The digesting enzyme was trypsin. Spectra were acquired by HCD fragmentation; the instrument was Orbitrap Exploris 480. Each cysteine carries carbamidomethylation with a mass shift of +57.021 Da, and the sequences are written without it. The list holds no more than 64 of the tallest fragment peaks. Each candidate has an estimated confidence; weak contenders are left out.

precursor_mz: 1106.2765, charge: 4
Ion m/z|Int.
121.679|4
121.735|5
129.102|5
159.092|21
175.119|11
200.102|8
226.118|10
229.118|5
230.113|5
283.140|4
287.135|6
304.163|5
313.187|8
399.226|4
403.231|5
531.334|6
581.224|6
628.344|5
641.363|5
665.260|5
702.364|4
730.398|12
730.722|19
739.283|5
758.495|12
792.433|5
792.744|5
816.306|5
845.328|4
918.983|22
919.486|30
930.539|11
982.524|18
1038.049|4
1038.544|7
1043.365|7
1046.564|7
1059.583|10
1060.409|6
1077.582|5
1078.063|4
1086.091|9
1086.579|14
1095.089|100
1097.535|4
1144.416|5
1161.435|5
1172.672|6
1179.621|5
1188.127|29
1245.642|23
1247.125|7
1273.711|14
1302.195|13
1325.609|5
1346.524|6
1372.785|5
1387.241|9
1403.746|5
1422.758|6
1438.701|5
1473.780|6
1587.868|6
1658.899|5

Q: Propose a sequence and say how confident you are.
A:
1. QAIDDDCNQTGQMTAGLLDWPQGTFASQVTLEGDKVKVER - 99%

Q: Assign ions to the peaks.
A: immonium W at 159.09; y1 at 175.12; b2 at 200.10; internal-PQ at 226.12; internal-ID at 229.12; internal-QT at 230.11; internal-PQG at 283.14; y2-NH3 at 287.14; y2 at 304.16; b3 at 313.19; internal-GLLD at 399.23; y3 at 403.23; y4 at 531.33; y11-H2O(2+) at 628.34; y20(3+) at 730.40; y6 at 758.50; y8 at 930.54; y18(2+) at 982.52; y19-NH3(2+) at 1038.05; y19-NH3(2+) iso1 at 1038.54; b9-NH3 at 1043.37; y19(2+) at 1046.56; y9 at 1059.58; b9 at 1060.41; y20-H2O(2+) at 1086.09; y20-NH3(2+) at 1086.58; y20(2+) at 1095.09; b10-NH3 at 1144.42; b10 at 1161.44; y10 at 1172.67; y21-NH3(2+) at 1179.62; y21(2+) at 1188.13; y22(2+) at 1245.64; y11 at 1273.71; y23(2+) at 1302.20; b12 at 1346.52; y12 at 1372.79; y25(2+) at 1387.24; y26(2+) at 1422.76; y14 at 1587.87; y15 at 1658.90